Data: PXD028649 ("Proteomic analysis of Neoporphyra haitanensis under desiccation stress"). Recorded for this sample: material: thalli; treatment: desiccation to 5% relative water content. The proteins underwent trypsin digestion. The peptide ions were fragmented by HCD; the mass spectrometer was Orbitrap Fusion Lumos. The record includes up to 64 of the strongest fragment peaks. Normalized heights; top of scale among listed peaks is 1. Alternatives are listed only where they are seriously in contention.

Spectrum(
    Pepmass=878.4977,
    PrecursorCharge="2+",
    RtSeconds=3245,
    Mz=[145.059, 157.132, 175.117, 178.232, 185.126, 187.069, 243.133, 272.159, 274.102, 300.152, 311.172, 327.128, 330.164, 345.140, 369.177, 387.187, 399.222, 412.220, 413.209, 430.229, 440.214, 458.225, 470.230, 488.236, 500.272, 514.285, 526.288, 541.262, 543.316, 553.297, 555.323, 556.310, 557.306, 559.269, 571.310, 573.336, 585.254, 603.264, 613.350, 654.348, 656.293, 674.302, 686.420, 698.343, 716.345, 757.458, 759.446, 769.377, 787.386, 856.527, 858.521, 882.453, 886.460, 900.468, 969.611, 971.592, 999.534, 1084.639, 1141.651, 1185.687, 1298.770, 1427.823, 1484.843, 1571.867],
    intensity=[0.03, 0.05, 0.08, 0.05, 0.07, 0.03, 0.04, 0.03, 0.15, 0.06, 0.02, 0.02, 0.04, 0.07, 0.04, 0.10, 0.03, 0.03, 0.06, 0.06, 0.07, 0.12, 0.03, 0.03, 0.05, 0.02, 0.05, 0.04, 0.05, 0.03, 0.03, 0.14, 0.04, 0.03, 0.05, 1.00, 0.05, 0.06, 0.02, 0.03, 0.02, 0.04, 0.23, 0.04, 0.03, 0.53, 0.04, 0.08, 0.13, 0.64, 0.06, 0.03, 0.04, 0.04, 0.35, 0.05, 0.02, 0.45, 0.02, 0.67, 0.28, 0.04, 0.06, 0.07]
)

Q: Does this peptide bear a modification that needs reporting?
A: None.

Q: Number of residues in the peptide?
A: 17 amino acid residues.

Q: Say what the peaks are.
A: [(175.117, "y1"), (573.336, "y5"), (686.420, "y6"), (757.458, "y7"), (856.527, "y8"), (969.611, "y9"), (1084.639, "y10"), (1185.687, "y11"), (1298.770, "y12"), (1427.823, "y13"), (1484.843, "y14"), (1571.867, "y15"), (185.126, "b2"), (272.159, "b3"), (458.225, "b5"), (571.310, "b6"), (787.386, "b8"), (900.468, "b9"), (999.534, "b10"), (555.323, "y5-H2O"), (556.310, "y5-NH3"), (311.172, "b4-H2O"), (440.214, "b5-H2O"), (553.297, "b6-H2O"), (654.348, "b7-H2O"), (769.377, "b8-H2O"), (882.453, "b9-H2O"), (157.132, "a2"), (430.229, "a5"), (543.316, "a6"), (243.133, "int EL"), (274.102, "int SGE"), (330.164, "int LTD"), (345.140, "int ASGE"), (387.187, "int SGEL"), (399.222, "int DIVA")]

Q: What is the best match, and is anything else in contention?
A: LASGELTDIVAIPTSIR
Confidence: 99%